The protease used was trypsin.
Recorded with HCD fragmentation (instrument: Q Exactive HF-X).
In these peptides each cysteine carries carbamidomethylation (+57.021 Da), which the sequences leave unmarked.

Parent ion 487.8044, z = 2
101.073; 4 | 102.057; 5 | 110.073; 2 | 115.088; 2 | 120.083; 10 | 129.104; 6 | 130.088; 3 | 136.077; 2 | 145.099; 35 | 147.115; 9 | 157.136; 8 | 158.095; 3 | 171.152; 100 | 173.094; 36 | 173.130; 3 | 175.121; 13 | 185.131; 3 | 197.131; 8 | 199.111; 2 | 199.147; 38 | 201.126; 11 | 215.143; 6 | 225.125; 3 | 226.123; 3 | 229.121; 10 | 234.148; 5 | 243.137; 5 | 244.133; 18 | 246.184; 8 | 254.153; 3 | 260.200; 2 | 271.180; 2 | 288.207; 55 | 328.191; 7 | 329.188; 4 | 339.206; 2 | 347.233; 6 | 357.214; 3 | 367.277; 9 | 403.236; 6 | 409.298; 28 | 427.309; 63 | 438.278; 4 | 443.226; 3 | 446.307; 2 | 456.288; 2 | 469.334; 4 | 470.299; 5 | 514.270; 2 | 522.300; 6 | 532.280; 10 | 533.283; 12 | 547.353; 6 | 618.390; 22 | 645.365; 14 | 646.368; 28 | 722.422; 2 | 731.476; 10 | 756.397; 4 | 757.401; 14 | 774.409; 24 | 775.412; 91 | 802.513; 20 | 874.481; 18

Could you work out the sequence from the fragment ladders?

Precursor: m/z 487.8044; charge: 2+; neutral mass: 973.594 Da.

Reading the y ions from the C-terminus, with water plus a proton (19.018) as the start:
y1 147.115: +128.097 = K
y2 234.148: +87.033 = S
y3 347.233: +113.085 = L/I
y4 446.307: +99.074 = V
y5 547.353: +101.046 = T
y6 618.390: +71.037 = A
y7 731.476: +113.086 = L/I
y8 802.513: +71.037 = A
Final y -> MH+: 172.09 = a gap that fits A + T (order open)

b series (read from the N-terminus; start 1.007, a proton):
b2 173.094: +172.087 = a gap that fits A + T (order open)
b3 244.133: +71.039 = A
b4 357.214: +113.081 = L/I

Result: <gap 172.087>ALATVLSK, incomplete where a mass is shown. Each L may be isoleucine.

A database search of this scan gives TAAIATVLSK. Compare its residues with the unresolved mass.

172.087: TA, 172.085 by calculation
The whole peptide comes to 973.581 Da, against 973.594 measured.

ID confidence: secure
Matched peaks:
147.115,y(1)
234.148,y(2)
347.233,y(3)
446.307,y(4)
547.353,y(5)
618.390,y(6)
731.476,y(7)
802.513,y(8)
173.094,b(2)
244.133,b(3)
357.214,b(4)
129.104,y(1)-H2O
130.088,y(1)-NH3
226.123,b(3)-H2O
339.206,b(4)-H2O
145.099,a(2)